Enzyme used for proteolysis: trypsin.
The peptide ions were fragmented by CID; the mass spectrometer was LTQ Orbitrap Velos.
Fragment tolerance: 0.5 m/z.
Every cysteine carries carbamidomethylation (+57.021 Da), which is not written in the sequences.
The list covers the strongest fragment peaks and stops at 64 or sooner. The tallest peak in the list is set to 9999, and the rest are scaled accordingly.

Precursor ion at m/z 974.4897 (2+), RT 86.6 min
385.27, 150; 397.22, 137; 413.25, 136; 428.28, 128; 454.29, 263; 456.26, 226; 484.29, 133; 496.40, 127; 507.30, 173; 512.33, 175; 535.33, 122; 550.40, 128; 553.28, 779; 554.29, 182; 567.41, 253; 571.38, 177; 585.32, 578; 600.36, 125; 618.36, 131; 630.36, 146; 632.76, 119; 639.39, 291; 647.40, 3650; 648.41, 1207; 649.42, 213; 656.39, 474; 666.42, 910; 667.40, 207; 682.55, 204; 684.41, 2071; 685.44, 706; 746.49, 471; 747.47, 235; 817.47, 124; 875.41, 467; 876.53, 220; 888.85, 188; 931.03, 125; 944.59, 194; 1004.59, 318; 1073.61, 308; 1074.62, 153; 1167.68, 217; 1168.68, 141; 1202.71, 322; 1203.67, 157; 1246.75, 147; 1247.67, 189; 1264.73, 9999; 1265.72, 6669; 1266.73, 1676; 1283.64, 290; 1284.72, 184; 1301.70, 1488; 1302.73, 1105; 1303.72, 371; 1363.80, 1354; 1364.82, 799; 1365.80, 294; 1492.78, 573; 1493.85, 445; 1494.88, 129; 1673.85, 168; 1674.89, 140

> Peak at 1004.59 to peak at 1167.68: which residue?
Gap 163.09: tyrosine (Y), residue mass 163.06.

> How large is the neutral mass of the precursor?
Neutral mass = 2 × (m/z − 1.00728) = 1946.965 Da.

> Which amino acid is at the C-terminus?
Residue: lysine (K).

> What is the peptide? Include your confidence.
  GDLGLEVPYEEVPFQQK, probability 0.99

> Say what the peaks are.
550.40 y4, 647.40 y5, 746.49 y6, 875.41 y7, 1004.59 y8, 1167.68 y9, 1264.73 y10, 1363.80 y11, 682.55 y11 2+, 1492.78 y12, 456.26 b5, 585.32 b6, 684.41 b7, 1073.61 b10, 1202.71 b11, 1301.70 b12, 1673.85 b15, 567.41 b6-H2O, 666.42 b7-H2O, 1283.64 b12-H2O, 656.39 a7, 648.41 y5 M+1, 685.44 b7 M+1, 747.47 y6 M+1, 876.53 y7 M+1, 1074.62 b10 M+1, 1168.68 y9 M+1, 1203.67 b11 M+1, 1265.72 y10 M+1, 1284.72 b12-H2O M+1, 1302.73 b12 M+1, 1364.82 y11 M+1, 1493.85 y12 M+1, 1674.89 b15 M+1

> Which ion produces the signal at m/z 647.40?
m/z 647.40 is assigned as y5, that is, the last 5 residues (PFQQK), charge 1+.